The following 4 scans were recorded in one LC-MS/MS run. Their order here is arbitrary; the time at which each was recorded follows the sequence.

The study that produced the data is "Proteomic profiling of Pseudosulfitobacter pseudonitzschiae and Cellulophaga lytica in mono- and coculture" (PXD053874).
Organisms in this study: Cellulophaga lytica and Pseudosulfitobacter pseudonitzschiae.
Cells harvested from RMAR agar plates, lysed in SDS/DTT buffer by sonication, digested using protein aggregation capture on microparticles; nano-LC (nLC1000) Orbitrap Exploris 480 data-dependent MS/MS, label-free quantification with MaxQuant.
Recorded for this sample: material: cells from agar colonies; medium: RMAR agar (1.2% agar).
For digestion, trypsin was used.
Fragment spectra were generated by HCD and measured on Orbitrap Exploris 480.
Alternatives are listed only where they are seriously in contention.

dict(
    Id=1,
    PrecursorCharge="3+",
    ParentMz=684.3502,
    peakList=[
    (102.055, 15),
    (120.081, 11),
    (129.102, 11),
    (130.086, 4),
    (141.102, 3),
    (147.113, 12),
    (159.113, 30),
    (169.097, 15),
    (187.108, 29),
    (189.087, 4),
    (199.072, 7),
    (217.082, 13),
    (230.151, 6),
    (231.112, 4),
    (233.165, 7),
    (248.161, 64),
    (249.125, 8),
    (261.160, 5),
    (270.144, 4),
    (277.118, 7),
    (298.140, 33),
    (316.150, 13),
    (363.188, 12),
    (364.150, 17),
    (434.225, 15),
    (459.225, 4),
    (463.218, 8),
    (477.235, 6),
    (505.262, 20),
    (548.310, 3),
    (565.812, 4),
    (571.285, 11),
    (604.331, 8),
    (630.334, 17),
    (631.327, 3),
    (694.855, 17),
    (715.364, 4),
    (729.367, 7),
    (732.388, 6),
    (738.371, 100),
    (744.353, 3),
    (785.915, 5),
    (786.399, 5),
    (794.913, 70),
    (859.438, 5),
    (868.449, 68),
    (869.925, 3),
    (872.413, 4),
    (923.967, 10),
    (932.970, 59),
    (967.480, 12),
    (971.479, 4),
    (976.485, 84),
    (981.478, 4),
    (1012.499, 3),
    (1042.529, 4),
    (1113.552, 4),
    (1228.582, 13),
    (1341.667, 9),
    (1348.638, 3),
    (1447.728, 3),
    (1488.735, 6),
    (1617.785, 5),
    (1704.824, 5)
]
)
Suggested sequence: VSEFLSEERLEQVAADTK
Posterior probability: 99%
Matched peaks:
* 738.371 = y13^2+
* 976.485 = y17^2+
* 794.913 = y14^2+
* 868.449 = y15^2+
* 248.161 = y2
* 932.970 = y16^2+
* 298.140 = b3-H2O
* 159.113 = a2
* 187.108 = b2
* 505.262 = y5
* 694.855 = y12^2+
* 364.150 = internal SEF
* 630.334 = y11^2+
* 102.055 = Imm-E
* 434.225 = y4
* 169.097 = b2-H2O
* 217.082 = internal SE
* 316.150 = b3
* 363.188 = y3
* 147.113 = y1
* 967.480 = y17-H2O^2+
* 120.081 = Imm-F
* 129.102 = y1-H2O
* 923.967 = y16-H2O^2+
* 249.125 = internal EF-CO
* 604.331 = y6
* 463.218 = b4
* 277.118 = internal EF
* 199.072 = internal SE-H2O
* 729.367 = y13-H2O^2+
* 233.165 = internal FL-CO
* 230.151 = y2-H2O
* 732.388 = y7
* 477.235 = internal SEFL
* 786.399 = y14-NH3^2+
* 785.915 = y14-H2O^2+
* 859.438 = y15-H2O^2+
* 261.160 = internal FL
* 189.087 = internal SE-CO
* 130.086 = y1-NH3
* 565.812 = y10^2+
* 715.364 = y7-NH3
RT: 31.2 min

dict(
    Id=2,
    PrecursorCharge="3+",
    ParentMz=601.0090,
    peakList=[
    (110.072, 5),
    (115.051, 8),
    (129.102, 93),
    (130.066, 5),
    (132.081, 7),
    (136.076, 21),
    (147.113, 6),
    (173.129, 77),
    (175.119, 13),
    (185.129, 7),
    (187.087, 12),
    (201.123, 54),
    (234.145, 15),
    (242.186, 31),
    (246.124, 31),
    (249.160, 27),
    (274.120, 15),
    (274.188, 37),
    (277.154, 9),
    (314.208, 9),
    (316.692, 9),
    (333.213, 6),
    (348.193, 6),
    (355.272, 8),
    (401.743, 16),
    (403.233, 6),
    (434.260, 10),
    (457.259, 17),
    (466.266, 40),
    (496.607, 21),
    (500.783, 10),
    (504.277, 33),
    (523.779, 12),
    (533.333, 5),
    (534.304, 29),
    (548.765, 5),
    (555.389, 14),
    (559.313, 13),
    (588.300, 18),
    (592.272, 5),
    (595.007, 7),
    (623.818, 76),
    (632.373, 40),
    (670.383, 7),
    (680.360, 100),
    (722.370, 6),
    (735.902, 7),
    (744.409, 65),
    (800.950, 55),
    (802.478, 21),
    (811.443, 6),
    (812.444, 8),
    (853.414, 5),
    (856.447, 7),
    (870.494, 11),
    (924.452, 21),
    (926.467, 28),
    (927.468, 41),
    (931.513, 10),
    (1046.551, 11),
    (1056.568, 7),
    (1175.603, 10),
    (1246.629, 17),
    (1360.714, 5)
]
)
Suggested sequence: SILKIAEDEGIKTEVR
Posterior probability: 99%
Matched peaks:
* 680.360 = y12^2+
* 173.129 = a2
* 623.818 = y11^2+
* 744.409 = y13^2+
* 800.950 = y14^2+
* 201.123 = b2
* 466.266 = y8^2+
* 632.373 = y5
* 274.188 = y2
* 504.277 = y4
* 242.186 = internal LK
* 534.304 = y14^3+
* 496.607 = y13^3+
* 802.478 = y7
* 588.300 = y10^2+
* 457.259 = y8-H2O^2+
* 1246.629 = y11
* 401.743 = y7^2+
* 555.389 = b5
* 175.119 = y1
* 523.779 = y9^2+
* 1046.551 = y9
* 870.494 = b8
* 1175.603 = y10
* 931.513 = y8
* 316.692 = y5^2+
* 314.208 = b3
* 355.272 = internal ILK
* 1056.568 = b10
* 185.129 = internal IA
* 735.902 = y13-NH3^2+
* 595.007 = precursor-H2O^3+
* 403.233 = y3
RT: 26.8 min

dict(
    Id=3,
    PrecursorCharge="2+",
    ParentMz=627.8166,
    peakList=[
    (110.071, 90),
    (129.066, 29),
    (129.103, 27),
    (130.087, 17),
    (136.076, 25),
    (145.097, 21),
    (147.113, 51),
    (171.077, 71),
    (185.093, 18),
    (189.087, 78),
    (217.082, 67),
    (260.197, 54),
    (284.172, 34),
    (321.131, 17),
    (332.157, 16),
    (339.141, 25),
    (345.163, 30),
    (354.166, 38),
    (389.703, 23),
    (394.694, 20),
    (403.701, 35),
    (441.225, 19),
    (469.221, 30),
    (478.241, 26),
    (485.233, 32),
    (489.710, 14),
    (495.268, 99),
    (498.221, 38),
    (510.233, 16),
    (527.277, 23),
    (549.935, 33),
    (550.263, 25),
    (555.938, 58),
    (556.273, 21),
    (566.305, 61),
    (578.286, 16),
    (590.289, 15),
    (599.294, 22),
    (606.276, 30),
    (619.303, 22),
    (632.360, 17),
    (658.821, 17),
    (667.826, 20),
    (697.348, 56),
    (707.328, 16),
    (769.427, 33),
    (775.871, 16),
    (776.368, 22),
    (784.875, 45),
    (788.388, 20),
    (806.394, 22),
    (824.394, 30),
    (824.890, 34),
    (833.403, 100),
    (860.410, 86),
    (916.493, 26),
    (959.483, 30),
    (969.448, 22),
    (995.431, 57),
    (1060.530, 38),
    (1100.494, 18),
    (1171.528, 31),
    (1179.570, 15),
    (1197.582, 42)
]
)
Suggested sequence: SNHFHSGIDIK
Posterior probability: 99%
Matched peaks:
* 110.071 = Imm-H
* 995.431 = b9
* 260.197 = y2
* 147.113 = y1
* 498.221 = b9^2+
* 769.427 = y7
* 129.103 = y1-H2O
* 916.493 = y8
* 339.141 = b3
* 527.277 = y9^2+
* 619.303 = precursor-NH3^2+
* 130.087 = y1-NH3
* 632.360 = y6
* 321.131 = b3-H2O
* 489.710 = b9-NH3^2+
RT: 13.7 min

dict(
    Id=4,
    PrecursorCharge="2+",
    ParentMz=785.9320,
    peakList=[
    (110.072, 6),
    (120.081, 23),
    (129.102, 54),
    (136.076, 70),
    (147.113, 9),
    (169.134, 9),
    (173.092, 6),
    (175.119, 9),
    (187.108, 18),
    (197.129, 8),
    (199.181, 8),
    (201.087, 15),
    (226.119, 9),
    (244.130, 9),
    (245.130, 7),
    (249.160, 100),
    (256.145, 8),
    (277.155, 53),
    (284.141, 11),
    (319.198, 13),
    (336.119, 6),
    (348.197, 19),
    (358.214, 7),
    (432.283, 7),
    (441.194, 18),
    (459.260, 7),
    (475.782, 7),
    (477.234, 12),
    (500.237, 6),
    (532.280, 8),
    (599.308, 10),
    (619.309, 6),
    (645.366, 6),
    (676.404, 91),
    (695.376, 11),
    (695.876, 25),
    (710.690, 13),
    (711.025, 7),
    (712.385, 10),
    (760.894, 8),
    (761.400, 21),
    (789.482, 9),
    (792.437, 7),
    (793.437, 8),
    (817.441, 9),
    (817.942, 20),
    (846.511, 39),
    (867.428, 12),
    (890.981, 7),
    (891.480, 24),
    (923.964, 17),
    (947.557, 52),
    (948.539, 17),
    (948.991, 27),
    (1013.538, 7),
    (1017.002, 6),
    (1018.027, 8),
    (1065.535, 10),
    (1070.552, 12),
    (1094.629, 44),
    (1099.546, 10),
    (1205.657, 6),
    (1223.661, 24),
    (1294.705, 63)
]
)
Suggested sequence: YIAEFTGLPFITAK
Posterior probability: 99%
Matched peaks:
* 249.160 = a2
* 676.404 = y6
* 136.076 = Imm-Y
* 1294.705 = y12
* 129.102 = y1-H2O
* 277.155 = b2
* 947.557 = y9
* 1094.629 = y10
* 846.511 = y8
* 1223.661 = y11
* 120.081 = Imm-F
* 348.197 = b3
* 201.087 = internal AE
* 319.198 = y3
* 477.234 = b4
* 147.113 = y1
* 789.482 = y7
* 245.130 = internal PF
* 432.283 = y4
* 358.214 = internal LPF
* 459.260 = internal PFIT
* 1205.657 = y11-H2O
* 173.092 = internal TA
RT: 45.1 min